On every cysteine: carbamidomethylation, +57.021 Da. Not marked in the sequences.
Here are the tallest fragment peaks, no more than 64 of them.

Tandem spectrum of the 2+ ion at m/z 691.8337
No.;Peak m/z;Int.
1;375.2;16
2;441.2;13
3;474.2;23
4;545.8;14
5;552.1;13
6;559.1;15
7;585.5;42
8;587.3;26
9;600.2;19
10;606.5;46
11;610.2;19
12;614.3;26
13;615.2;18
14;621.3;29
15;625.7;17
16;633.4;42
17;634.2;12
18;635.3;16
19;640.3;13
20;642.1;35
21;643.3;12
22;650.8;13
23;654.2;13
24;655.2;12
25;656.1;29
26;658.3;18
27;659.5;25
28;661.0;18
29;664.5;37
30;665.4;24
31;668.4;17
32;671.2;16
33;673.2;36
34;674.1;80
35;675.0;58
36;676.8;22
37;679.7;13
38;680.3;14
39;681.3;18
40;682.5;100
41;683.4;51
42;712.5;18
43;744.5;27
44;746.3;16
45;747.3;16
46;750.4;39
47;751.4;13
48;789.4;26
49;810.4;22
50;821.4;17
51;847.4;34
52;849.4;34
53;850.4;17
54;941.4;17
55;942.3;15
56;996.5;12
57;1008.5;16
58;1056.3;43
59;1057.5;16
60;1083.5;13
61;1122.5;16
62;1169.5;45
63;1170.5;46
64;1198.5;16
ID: LADSM[Oxidation]VEFVEAR (almost certain, 99%)
PTMs: oxidation on M5; Neutral mass: 1381.653 Da
Assignments:
- 375.2: y3
- 474.2: y4
- 621.3: y5
- 633.4: b6
- 634.2: b6 M+1
- 635.3: y11^2
- 682.5: precursor-H2O^2
- 750.4: y6
- 751.4: y6 M+1
- 849.4: y7
- 850.4: y7 M+1
- 996.5: y8
- 1008.5: b9
- 1083.5: y9
- 1198.5: y10

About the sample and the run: Proteins were proteolysed with trypsin. MS/MS fragmentation: CID. Expect fragment mass errors of up to 0.5 m/z.